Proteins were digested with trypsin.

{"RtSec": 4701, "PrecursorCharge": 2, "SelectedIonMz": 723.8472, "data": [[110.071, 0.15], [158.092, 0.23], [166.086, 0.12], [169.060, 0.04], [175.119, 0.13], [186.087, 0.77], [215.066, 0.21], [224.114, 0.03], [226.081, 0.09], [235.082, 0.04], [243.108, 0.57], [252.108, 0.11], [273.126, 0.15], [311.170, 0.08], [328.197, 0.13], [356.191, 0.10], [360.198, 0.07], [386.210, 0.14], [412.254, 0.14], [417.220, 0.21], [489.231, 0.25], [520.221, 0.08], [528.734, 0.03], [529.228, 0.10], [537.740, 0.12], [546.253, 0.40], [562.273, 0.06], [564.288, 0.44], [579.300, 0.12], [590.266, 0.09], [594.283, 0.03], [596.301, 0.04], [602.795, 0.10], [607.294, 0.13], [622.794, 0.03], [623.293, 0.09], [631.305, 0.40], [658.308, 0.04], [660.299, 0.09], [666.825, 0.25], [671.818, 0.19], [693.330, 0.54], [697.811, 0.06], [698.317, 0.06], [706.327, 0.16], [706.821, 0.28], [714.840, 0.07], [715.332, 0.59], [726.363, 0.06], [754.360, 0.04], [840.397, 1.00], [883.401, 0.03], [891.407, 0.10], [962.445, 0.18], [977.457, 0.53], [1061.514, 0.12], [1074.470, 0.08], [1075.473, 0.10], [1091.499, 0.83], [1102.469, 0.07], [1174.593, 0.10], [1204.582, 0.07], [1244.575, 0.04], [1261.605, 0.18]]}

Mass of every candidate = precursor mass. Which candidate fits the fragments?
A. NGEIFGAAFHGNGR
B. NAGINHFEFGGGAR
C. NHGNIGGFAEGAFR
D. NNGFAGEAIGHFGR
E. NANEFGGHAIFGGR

NAGINHFEFGGGAR (B).

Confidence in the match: very strong, 99%
Peaks accounted for: {"imm(H)": 110.071, "a2": 158.092, "b2-NH3": 169.060, "y1": 175.119, "b2": 186.087, "int(NH-CO)": 224.114, "b3-NH3": 226.081, "b3": 243.108, "int(NH)": 252.108, "a4": 328.197, "b4": 356.191, "y4": 360.198, "y5": 417.220, "y9^2": 489.231, "y10-NH3^2": 537.740, "y10^2": 546.253, "y6": 564.288, "a6": 579.300, "b6-NH3": 590.266, "y11-NH3^2": 594.283, "y11^2": 602.795, "b6": 607.294, "y12-NH3^2": 622.794, "y12^2": 631.305, "y13-NH3^2": 658.308, "y13^2": 666.825, "y7": 693.330, "prec-H2O^2": 714.840, "prec-NH3^2": 715.332, "a7": 726.363, "b7": 754.360, "y8": 840.397, "b8": 883.401, "y9": 977.457, "y10-NH3": 1074.470, "y10-NH3 M+1": 1075.473, "y10": 1091.499, "y11": 1204.582, "y12-NH3": 1244.575, "y12": 1261.605}